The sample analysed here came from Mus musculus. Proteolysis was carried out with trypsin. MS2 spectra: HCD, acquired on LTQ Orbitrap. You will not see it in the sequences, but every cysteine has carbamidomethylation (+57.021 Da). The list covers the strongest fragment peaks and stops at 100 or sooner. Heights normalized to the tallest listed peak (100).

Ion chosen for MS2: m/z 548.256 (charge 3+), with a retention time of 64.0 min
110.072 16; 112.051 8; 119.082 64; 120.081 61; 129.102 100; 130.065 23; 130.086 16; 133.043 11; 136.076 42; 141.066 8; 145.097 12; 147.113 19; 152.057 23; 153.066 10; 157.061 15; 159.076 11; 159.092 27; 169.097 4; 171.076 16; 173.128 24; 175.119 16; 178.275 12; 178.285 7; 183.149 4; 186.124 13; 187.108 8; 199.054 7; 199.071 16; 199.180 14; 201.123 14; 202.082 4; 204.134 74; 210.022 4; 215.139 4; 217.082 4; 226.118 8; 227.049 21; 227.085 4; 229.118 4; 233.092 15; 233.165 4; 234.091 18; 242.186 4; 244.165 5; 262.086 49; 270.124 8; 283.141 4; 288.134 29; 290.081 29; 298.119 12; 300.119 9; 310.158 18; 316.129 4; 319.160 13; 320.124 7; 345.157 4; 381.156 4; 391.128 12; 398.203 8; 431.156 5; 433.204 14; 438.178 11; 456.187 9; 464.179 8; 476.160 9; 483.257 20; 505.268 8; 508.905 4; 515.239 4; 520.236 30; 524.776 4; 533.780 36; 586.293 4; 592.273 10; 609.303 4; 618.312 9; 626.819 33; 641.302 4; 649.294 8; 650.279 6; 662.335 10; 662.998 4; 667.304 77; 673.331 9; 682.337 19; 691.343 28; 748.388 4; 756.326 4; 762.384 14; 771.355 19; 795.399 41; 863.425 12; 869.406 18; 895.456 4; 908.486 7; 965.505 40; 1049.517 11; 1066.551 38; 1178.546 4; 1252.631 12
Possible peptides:
#1 TCEWTGLKFSNDGK	confident
Calculated monoisotopic mass: 1641.7457 Da; Intensity explained: 63%; Bond coverage: 13 of 13; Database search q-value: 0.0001; Taxon: Mus musculus; Observed mass: 1641.746 Da
Peak assignments:
- 129.102: y1-18
- 667.304: y6
- 204.134: y2
- 120.081: Imm-F
- 262.086: b2
- 795.399: y7
- 965.505: y9
- 1066.551: y10
- 533.780: y10^2
- 626.819: y11^2
- 520.236: y5
- 290.081: int CE
- 288.134: int WT
- 691.343: y12^2
- 159.092: Imm-W
- 483.257: y9^2
- 147.113: y1
- 771.355: y13^2
- 682.337: y12-18^2
- 234.091: a2
- 130.086: y1-17
- 433.204: y4
- 319.160: y3
- 186.124: y2-18
- 298.119: int EW-18
- 391.128: b3
- 1252.631: y11
- 133.043: Imm-C(cam)
- 1049.517: y10-17
- 159.076: int TG
- 476.160: int CEW
- 618.312: y11-17^2
- 649.294: y6-18
- 270.124: int WT-18
- 187.108: y2-17
- 398.203: y7^2
- 464.179: int FSND
- 141.066: int TG-18
- 908.486: y8
- 650.279: y6-17
- 316.129: int EW
- 242.186: int LK
- 345.157: int WTG
- 202.082: int SN
- 524.776: y10-18^2